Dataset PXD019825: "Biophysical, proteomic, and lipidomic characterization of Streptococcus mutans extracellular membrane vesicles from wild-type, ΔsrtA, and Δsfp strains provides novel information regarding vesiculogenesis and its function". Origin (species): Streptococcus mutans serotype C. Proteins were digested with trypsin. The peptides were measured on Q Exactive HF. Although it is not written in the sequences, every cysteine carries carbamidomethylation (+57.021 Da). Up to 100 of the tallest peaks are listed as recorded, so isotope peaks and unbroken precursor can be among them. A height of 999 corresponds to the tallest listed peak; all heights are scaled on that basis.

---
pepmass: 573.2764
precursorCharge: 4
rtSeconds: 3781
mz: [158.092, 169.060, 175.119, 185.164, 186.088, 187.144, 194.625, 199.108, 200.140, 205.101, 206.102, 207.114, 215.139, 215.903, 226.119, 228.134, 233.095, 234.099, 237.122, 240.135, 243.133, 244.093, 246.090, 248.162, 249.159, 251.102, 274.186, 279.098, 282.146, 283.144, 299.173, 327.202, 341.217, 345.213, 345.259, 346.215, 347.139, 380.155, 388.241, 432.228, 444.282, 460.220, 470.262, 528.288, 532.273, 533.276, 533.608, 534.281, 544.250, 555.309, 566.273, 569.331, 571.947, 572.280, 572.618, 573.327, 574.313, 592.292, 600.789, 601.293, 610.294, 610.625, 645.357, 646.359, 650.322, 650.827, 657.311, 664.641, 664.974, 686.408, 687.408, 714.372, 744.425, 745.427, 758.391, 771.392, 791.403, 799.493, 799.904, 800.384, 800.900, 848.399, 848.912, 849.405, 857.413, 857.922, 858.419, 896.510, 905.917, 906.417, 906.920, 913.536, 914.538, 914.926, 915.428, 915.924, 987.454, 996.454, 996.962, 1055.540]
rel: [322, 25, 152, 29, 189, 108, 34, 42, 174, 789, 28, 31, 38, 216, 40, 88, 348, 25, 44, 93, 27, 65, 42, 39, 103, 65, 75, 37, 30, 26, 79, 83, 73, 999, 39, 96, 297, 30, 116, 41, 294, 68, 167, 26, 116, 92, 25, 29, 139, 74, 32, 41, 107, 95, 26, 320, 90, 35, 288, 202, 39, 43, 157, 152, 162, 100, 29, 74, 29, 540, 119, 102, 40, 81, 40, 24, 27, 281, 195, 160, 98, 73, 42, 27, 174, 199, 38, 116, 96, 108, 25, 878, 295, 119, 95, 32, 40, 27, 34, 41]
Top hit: NAIYDN(+0.98)GNKVLSYYGNDGRR, 98%
Mods: deamidation on N6; Formula: C98H148N30O34; Monoisotopic mass: 2289.0774 Da; Precursor error: -0.4 ppm; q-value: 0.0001; Source protein: Glucosyltransferase-SI (gtfC, P13470); Residues: 1158-1177; Taxon: Streptococcus mutans; Observed mass: 2289.076 Da; Order taken from the database: N1-A2, S12-D17, G18-R19
Assigned peaks: 175.12 [y1]; 388.24 [y3]; 194.63 [y3^2+]; 544.25 [y9^2+]; 600.79 [y10^2+]; 650.32 [y11^2+]; 714.37 [y12^2+]; 771.39 [y13^2+]; 799.90 [y14^2+]; 857.41 [y15^2+]; 914.93 [y16^2+]; 610.29 [y16^3+]; 996.45 [y17^2+]; 664.64 [y17^3+]; 186.09 [b2]; 299.17 [b3]; 243.13 [y4-H2O^2+]; 657.31 [y6-NH3]; 791.40 [y14-NH3^2+]; 848.40 [y15-H2O^2+]; 848.91 [y15-NH3^2+]; 905.92 [y16-H2O^2+]; 987.45 [y17-H2O^2+]; 169.06 [b2-NH3]; 282.15 [b3-NH3]; 800.38 [b14-NH3^2+]; 158.09 [a2]; 601.29 [y10^2+ isotope]; 610.63 [y16^3+ isotope]; 650.83 [y11^2+ isotope]; 664.97 [y17^3+ isotope]; 857.92 [y15^2+ isotope]; 858.42 [y15^2+ 2nd isotope]; 906.42 [y16-H2O^2+ isotope]; 906.92 [y16-H2O^2+ 2nd isotope]; 915.43 [y16^2+ isotope]; 915.92 [y16^2+ 2nd isotope]; 996.96 [y17^2+ isotope]